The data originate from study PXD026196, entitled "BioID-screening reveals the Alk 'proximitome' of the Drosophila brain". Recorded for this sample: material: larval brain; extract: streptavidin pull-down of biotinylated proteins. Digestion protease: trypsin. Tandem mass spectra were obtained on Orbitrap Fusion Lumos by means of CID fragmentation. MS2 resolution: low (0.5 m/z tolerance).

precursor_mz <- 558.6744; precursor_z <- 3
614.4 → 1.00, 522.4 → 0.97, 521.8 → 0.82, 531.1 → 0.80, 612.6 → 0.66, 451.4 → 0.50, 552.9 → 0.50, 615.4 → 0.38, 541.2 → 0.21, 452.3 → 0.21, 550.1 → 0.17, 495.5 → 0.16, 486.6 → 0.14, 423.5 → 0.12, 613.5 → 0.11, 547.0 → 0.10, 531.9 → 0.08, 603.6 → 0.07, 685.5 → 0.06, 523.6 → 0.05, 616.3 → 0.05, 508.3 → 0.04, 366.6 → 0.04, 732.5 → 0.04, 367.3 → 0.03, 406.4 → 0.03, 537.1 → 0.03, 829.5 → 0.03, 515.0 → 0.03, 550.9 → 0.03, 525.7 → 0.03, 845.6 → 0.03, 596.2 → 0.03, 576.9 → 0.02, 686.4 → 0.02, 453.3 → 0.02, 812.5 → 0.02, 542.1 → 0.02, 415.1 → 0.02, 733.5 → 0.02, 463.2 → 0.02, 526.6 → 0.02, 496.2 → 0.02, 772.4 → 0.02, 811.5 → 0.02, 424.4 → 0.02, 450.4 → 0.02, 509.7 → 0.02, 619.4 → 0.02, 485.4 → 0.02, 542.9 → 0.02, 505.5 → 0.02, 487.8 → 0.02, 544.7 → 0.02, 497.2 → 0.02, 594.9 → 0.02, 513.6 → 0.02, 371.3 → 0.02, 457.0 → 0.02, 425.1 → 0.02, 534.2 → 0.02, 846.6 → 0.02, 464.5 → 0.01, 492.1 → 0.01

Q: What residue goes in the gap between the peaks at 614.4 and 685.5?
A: The two peaks differ by 71.1; this matches alanine (A), residue mass 71.0.

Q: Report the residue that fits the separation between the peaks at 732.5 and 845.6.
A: A gap of 113.1 fits leucine or isoleucine (L/I), residue mass 113.1.

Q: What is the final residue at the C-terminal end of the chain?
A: Lysine, i.e. K.

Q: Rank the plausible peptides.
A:
1) [+304.2071]-SVQLLGSAYK[+304.2071] 99%

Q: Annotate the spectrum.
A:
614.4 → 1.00 [y2], 522.4 → 0.97 [unassigned], 521.8 → 0.82 [b8-18^2], 531.1 → 0.80 [b8^2], 612.6 → 0.66 [b9^2], 451.4 → 0.50 [y1], 552.9 → 0.50 [prec-18^3], 615.4 → 0.38 [y2+i], 541.2 → 0.21 [unassigned], 452.3 → 0.21 [y1+i], 550.1 → 0.17 [unassigned], 495.5 → 0.16 [b7^2], 486.6 → 0.14 [b7-18^2], 423.5 → 0.12 [b5^2], 613.5 → 0.11 [unassigned], 547.0 → 0.10 [unassigned], 531.9 → 0.08 [unassigned], 603.6 → 0.07 [unassigned], 685.5 → 0.06 [y3], 523.6 → 0.05 [unassigned], 616.3 → 0.05 [unassigned], 508.3 → 0.04 [unassigned], 366.6 → 0.04 [unassigned], 732.5 → 0.04 [b4], 367.3 → 0.03 [unassigned], 406.4 → 0.03 [unassigned], 537.1 → 0.03 [unassigned], 829.5 → 0.03 [y5], 515.0 → 0.03 [unassigned], 550.9 → 0.03 [unassigned], 525.7 → 0.03 [unassigned], 845.6 → 0.03 [b5], 596.2 → 0.03 [unassigned], 576.9 → 0.02 [unassigned], 686.4 → 0.02 [y3+i], 453.3 → 0.02 [unassigned], 812.5 → 0.02 [unassigned], 542.1 → 0.02 [unassigned], 415.1 → 0.02 [unassigned], 733.5 → 0.02 [b4+i], 463.2 → 0.02 [unassigned], 526.6 → 0.02 [unassigned], 496.2 → 0.02 [unassigned], 772.4 → 0.02 [unassigned], 811.5 → 0.02 [unassigned], 424.4 → 0.02 [unassigned], 450.4 → 0.02 [unassigned], 509.7 → 0.02 [unassigned], 619.4 → 0.02 [unassigned], 485.4 → 0.02 [unassigned], 542.9 → 0.02 [unassigned], 505.5 → 0.02 [unassigned], 487.8 → 0.02 [unassigned], 544.7 → 0.02 [unassigned], 497.2 → 0.02 [unassigned], 594.9 → 0.02 [unassigned], 513.6 → 0.02 [unassigned], 371.3 → 0.02 [unassigned], 457.0 → 0.02 [unassigned], 425.1 → 0.02 [unassigned], 534.2 → 0.02 [unassigned], 846.6 → 0.02 [b5+i], 464.5 → 0.01 [unassigned], 492.1 → 0.01 [unassigned]

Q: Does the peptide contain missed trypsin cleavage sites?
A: The peptide contains none.

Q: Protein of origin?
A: Synaptotagmin 1 (Syt1, P21521), residues 156 to 165.

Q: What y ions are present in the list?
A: y1, y2, y3 and y5.